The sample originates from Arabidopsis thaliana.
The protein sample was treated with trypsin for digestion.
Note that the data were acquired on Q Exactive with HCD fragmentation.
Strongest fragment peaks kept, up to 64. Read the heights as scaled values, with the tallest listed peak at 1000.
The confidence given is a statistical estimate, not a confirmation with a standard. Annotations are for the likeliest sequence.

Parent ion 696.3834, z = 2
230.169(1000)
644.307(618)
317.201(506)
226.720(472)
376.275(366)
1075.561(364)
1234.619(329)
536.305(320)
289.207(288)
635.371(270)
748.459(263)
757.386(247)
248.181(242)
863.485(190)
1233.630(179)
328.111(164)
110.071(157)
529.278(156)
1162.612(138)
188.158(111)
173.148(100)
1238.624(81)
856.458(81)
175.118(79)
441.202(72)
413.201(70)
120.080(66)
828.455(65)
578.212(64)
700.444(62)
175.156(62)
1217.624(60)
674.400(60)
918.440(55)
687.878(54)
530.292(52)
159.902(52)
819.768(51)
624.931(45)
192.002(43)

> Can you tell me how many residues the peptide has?
A total of 8 residues.

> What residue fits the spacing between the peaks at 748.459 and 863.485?
For a gap of 115.026, the match is aspartate (D), with residue mass 115.027.

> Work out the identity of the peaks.
intact tag = 230.169; b4+ = 644.307; b1+ = 317.201; y1+ = 376.275; y7+ = 1075.561; y2+ = 536.305; a1+ = 289.207; y3+ = 635.371; y4+ = 748.459; b5+ = 757.386; y5+ = 863.485; int PDD = 328.111; b3+ = 529.278; b6+ = 856.458; int PDDI = 441.202; a6+ = 828.455

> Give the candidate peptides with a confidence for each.
(tmt)-SPDDIVC(cam)K(tmt)
Conf.: confident, 99%

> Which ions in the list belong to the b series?
b1, b3, b4, b5 and b6.

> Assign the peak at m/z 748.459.
m/z 748.459 represents y4+, namely the last 4 residues (IVCK), charge 1+.